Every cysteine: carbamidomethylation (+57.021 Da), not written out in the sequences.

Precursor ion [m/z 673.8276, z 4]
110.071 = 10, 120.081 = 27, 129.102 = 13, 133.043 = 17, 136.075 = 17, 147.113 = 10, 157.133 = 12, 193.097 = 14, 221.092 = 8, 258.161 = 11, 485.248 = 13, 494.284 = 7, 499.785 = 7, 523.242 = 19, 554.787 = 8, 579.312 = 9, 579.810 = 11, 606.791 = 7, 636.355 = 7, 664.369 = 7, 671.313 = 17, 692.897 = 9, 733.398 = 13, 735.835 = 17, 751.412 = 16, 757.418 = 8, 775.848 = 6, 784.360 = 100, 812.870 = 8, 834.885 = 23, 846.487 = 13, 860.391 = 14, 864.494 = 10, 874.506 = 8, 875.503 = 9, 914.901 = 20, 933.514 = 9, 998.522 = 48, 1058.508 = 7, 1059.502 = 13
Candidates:
* ALGAHLTSICTPEEQDFVNDRYR, probability 90%
Modified residues: only the fixed ones; Calculated monoisotopic mass: 2691.2711 Da; Error: +3.8 ppm; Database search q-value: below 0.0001; Taxon: Mus musculus; Precursor neutral mass: 2691.281 Da; Residues the ladder does not order: A1-S8, Q15-D16, F17-D20, R21-R23
Identified fragments:
mz,ion
784.36,y12 2+
120.08,immonium F
834.89,y13 2+
914.90,y14 2+
523.24,y12 3+
133.04,immonium C(cam)
136.08,immonium Y
671.31,y10 2+
735.84,y11 2+
751.41,b8
485.25,y7 2+
846.49,b9-H2O
733.40,b8-H2O
157.13,a2
110.07,immonium H
864.49,b9
606.79,y9 2+
494.28,y3
775.85,y12-NH3 2+

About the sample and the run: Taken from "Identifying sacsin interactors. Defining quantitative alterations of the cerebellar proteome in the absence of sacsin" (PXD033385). The study covers Homo sapiens and Mus musculus. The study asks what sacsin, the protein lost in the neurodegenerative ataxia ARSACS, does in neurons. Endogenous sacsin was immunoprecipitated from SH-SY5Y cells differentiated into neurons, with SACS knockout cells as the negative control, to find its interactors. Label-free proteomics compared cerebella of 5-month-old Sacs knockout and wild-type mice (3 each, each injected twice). Sample conditions: strain: C57BL/6; material: cerebellum; genotype: Sacs knockout; extract: whole tissue lysate (8 M urea); method: Orbitrap Exploris 480. Peptides were generated by digestion with trypsin. Peptides were fragmented with HCD.